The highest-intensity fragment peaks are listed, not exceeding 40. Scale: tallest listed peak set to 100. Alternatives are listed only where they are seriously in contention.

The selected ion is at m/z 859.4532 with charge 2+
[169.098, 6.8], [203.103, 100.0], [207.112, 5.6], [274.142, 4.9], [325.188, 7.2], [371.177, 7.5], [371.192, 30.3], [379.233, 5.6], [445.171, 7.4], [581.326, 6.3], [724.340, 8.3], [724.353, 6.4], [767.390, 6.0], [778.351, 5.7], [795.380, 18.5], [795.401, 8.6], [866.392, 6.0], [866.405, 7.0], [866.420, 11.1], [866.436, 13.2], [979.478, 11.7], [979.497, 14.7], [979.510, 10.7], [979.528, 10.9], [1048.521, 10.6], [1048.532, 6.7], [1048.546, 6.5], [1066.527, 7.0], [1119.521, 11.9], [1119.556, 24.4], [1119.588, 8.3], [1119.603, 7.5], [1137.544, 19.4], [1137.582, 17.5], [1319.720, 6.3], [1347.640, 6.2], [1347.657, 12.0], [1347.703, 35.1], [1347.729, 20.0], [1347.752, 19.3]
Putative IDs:
#1 NPLFDHAALSAPLPAPS [99%]
Modifications: none
Molecular formula: C79H120N20O23
Error: +4.8 ppm
Share of listed intensity explained: 58%
Measured neutral mass: 1716.892 Da
Labelled peaks:
[169.098, 6.8] "internal AP", [203.103, 100.0] "y2", [207.112, 5.6] "?", [274.142, 4.9] "y3", [325.188, 7.2] "b3", [371.177, 7.5] "?", [371.192, 30.3] "y4", [379.233, 5.6] "internal APLP", [445.171, 7.4] "?", [581.326, 6.3] "y6", [724.340, 8.3] "b6", [724.353, 6.4] "?", [767.390, 6.0] "?", [778.351, 5.7] "b7-NH3", [795.380, 18.5] "b7", [795.401, 8.6] "?", [866.392, 6.0] "?", [866.405, 7.0] "?", [866.420, 11.1] "b8", [866.436, 13.2] "?", [979.478, 11.7] "?", [979.497, 14.7] "b9", [979.510, 10.7] "?", [979.528, 10.9] "?", [1048.521, 10.6] "b10-H2O", [1048.532, 6.7] "?", [1048.546, 6.5] "?", [1066.527, 7.0] "b10", [1119.521, 11.9] "?", [1119.556, 24.4] "b11-H2O", [1119.588, 8.3] "?", [1119.603, 7.5] "?", [1137.544, 19.4] "?", [1137.582, 17.5] "b11", [1319.720, 6.3] "?", [1347.640, 6.2] "?", [1347.657, 12.0] "?", [1347.703, 35.1] "b13", [1347.729, 20.0] "?", [1347.752, 19.3] "?"

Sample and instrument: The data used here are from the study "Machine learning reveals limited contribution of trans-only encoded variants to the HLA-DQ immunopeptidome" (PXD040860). The sample comes from Homo sapiens. The peptides under study were measured in the absence of a protease digestion step. Instrument: TripleTOF 5600.